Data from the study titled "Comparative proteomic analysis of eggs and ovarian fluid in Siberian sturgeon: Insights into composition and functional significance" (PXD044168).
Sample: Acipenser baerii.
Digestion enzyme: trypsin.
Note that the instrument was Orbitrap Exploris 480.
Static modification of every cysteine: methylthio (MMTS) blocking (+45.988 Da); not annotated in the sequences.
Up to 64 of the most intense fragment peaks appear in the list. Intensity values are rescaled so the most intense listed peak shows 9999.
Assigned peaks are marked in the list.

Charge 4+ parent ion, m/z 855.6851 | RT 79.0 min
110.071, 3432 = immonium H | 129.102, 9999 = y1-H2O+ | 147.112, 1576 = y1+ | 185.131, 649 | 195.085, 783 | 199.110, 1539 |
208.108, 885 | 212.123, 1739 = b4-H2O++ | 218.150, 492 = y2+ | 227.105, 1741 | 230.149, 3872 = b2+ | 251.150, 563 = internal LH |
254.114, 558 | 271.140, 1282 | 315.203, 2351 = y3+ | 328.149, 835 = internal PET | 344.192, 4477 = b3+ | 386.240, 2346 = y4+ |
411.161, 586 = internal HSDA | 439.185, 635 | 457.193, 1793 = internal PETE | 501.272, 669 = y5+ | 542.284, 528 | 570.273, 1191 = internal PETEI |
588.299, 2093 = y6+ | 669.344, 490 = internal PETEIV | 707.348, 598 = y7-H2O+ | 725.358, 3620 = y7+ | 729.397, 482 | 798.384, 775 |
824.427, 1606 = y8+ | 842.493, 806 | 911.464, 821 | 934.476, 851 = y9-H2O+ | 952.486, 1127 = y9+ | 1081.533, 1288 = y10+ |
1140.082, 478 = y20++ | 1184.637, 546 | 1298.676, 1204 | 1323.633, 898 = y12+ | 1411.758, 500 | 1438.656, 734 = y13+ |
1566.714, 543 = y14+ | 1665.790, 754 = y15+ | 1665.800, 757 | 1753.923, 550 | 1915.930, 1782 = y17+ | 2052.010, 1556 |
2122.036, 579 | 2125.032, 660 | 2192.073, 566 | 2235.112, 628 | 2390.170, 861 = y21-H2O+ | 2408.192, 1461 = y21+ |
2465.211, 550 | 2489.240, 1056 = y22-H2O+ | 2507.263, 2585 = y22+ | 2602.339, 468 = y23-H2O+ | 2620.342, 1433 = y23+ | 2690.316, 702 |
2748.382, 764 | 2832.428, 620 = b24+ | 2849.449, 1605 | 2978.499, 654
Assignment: TKNPETEIVEILHHLVQN[Deamidated]NQEQVHSDAPAK [high]; alternatively TKNPETEIVEILHHLVQNN[Deamidated]QEQVHSDAPAK [very low]
Same sequence; the site is what is uncertain.
PTMs: deamidation on N18
Precursor error: -0.1 ppm
Bond coverage: 21 of 29
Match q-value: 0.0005
Residues whose order the peaks leave open: T1-K2, P4-E7, I11-H13, H14-L15, N19-Q20